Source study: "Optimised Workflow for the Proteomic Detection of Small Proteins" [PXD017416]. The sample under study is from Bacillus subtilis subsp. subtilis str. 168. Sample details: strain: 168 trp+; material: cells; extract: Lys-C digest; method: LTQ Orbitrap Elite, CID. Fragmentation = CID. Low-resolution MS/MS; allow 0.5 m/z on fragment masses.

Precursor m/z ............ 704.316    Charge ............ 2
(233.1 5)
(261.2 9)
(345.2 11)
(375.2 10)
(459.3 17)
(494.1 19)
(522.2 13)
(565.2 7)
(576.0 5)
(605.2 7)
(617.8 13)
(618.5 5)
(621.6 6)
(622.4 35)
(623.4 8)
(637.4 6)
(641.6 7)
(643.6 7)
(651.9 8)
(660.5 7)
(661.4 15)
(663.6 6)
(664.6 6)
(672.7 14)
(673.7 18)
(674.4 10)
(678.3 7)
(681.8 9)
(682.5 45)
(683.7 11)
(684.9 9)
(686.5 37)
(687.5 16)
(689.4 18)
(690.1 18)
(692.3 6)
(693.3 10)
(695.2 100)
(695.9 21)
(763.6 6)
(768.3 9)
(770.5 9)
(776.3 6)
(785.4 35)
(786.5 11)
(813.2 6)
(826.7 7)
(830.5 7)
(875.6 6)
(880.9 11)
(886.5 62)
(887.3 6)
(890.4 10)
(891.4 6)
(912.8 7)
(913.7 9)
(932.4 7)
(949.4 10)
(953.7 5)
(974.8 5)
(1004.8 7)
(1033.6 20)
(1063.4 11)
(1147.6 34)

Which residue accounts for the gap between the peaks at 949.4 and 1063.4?
gap=114.0; residue=asparagine (N); residue mass=114.0

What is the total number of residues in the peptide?
The peptide is 11 residues long.

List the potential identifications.
MENFTYYNPTK
Estimated confidence: near certain

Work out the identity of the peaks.
233.1: a2; 261.2: b2; 345.2: y3; 375.2: b3; 459.3: y4; 522.2: b4; 622.4: y5; 623.4: y5 M+1; 695.2: precursor-H2O(2+); 768.3: b6-H2O; 785.4: y6; 786.5: y6 M+1; 886.5: y7; 887.3: y7 M+1; 932.4: b7-NH3; 949.4: b7; 1033.6: y8; 1063.4: b8; 1147.6: y9